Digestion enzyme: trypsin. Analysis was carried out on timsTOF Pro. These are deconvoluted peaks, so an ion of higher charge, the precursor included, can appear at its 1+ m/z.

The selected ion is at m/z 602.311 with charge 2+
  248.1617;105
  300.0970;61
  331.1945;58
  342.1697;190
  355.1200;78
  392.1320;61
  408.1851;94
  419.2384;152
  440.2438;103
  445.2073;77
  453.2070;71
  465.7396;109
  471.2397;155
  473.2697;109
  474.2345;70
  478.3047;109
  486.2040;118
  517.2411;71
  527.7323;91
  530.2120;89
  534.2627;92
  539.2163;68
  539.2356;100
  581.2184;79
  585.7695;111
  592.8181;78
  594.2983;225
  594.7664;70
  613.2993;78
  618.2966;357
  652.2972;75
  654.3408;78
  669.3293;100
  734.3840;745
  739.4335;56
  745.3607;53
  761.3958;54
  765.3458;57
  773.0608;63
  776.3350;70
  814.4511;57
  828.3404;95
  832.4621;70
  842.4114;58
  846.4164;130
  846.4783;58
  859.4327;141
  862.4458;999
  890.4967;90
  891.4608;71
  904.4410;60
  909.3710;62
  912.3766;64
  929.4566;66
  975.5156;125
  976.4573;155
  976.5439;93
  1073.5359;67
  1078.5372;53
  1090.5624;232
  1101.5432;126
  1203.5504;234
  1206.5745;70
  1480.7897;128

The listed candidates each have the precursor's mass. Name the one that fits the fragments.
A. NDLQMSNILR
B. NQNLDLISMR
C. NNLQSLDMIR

C; NNLQSLDMIR. Matched b and y ion counts: 0 for A, 1 for B and 5 for C.

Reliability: very strong
Peaks accounted for:
862.4458,y7
734.3840,y6
342.1697,b3
419.2384,y3
975.5156,y8
534.2627,y4
453.2070,b4-NH3
517.2411,y4-NH3